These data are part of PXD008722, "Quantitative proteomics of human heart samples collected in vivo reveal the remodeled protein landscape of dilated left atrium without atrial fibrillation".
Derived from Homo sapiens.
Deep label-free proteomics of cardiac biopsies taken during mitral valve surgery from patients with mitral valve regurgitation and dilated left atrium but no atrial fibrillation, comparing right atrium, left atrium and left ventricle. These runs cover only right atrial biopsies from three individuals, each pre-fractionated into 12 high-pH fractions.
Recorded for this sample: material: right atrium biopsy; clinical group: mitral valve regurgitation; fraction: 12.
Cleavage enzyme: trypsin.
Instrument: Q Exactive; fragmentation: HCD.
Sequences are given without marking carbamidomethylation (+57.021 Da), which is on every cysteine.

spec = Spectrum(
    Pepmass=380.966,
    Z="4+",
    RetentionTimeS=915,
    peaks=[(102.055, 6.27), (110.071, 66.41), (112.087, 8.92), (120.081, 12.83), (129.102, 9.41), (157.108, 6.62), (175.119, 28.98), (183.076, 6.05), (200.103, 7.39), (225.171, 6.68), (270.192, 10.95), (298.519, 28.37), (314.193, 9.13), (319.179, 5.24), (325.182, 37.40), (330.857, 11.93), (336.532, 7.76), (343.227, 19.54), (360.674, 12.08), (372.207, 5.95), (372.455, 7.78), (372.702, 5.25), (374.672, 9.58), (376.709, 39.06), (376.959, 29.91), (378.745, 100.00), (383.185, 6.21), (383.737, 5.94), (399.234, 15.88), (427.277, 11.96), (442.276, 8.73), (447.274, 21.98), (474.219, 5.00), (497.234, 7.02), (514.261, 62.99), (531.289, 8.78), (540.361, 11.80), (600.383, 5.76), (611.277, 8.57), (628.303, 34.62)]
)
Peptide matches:
  RLEN(+0.98)NHAQLLRR - leaning, 75%
  RLENN(+0.98)HAQLLRR - doubtful, 20%
Same sequence; the site is what is uncertain.
Organism: Homo sapiens
Matched peaks for the first candidate: 102.055 immonium E | 110.071 immonium H | 112.087 immonium R-NH3 | 157.108 y1-H2O | 175.119 y1 | 200.103 internal-AQ | 270.192 b2 | 298.519 y7+++ | 314.193 y2-NH3 | 336.532 y8+++ | 343.227 y5++ | 374.672 b6-NH3++ | 376.709 p-NH3++++ | 376.959 p-NH3++++ isotope | 378.745 y6++ | 383.185 b6++ | 399.234 b3 | 427.277 y3-NH3 | 447.274 y7++ | 474.219 b8-NH3++ | 497.234 b4-NH3 | 514.261 b4 | 540.361 y4-NH3 | 611.277 b5-NH3 | 628.303 b5